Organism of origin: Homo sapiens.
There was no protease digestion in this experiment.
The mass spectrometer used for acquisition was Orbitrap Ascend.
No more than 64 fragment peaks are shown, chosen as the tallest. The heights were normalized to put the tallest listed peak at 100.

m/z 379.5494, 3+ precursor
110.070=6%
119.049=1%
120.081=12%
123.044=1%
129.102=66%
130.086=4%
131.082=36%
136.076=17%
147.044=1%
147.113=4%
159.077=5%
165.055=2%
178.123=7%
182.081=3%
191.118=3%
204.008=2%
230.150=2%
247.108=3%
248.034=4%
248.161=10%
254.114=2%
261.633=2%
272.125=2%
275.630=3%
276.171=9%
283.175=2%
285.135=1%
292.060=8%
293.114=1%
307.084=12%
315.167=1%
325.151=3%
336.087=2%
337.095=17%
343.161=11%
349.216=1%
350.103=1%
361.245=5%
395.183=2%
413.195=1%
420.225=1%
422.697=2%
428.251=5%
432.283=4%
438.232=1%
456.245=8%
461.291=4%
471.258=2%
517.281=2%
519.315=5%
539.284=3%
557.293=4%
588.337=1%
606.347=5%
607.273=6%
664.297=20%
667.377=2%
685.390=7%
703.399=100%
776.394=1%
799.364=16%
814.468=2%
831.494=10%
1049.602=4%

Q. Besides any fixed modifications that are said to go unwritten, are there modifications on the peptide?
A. Nope.

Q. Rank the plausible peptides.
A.
  SAFKPSSAITK (99%)

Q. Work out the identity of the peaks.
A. 120.08 (immonium F) | 129.10 (y_1-18) | 130.09 (y_1-17) | 131.08 (a_2) | 147.11 (y_1) | 159.08 (b_2) | 230.15 (y_2-18) | 248.16 (y_2) | 254.11 (internal PSS-18) | 272.13 (internal PSS) | 276.17 (internal FK) | 343.16 (internal PSSA) | 361.25 (y_3) | 432.28 (y_4) | 456.25 (internal PSSAI) | 519.32 (y_5) | 557.29 (internal PSSAIT) | 588.34 (y_6-18) | 606.35 (y_6) | 685.39 (y_7-18) | 703.40 (y_7) | 776.39 (b_8) | 814.47 (y_8-17) | 831.49 (y_8) | 1049.60 (y_10)

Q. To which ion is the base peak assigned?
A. m/z 703.399 is due to y_7, that is, the last 7 residues (PSSAITK), charge 1+.

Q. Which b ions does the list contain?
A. b2 and b8.

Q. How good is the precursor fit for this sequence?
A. Expected m/z 379.5485; deviation +2.3 ppm.

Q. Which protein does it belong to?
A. Versican core protein (VCAN, P13611), residues 1221 to 1231.